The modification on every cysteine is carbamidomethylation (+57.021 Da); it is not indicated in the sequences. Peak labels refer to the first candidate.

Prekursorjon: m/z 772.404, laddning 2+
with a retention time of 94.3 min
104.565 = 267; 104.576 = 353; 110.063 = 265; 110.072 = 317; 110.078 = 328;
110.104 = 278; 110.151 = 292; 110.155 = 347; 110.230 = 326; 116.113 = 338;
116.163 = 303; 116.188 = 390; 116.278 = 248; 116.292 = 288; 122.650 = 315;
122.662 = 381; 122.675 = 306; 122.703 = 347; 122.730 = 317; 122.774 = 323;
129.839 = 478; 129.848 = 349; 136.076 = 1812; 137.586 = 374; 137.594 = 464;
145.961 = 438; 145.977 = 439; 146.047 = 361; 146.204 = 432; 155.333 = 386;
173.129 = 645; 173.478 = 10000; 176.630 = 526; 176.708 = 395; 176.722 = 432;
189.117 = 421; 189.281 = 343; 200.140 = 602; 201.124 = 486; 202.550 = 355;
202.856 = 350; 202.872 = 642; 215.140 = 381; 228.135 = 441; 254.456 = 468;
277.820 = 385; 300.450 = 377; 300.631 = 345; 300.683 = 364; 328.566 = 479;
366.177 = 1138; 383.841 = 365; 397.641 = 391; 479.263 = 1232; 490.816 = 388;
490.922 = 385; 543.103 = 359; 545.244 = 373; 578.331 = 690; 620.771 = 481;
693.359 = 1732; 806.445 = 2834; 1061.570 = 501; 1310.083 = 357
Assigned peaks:
b3 +DIH 366.177
b4 +I 479.263
b5 +V 578.331
b6 +D 693.359
b7 +L 806.445
b10 +PGT 1061.570
y2-H2O 215.140
a2 201.124
imm H 110.072
imm Y 136.076
Suggested sequence: DIHIVDLPGTYSLT
Match confidence: favoured
Lower-ranked matches: -

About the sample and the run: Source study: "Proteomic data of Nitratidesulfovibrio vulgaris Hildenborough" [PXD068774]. The sample analysed here came from Nitratidesulfovibrio vulgaris str. Hildenborough. Protease for the digest: trypsin. Spectra were acquired by HCD fragmentation; the instrument was Orbitrap Fusion.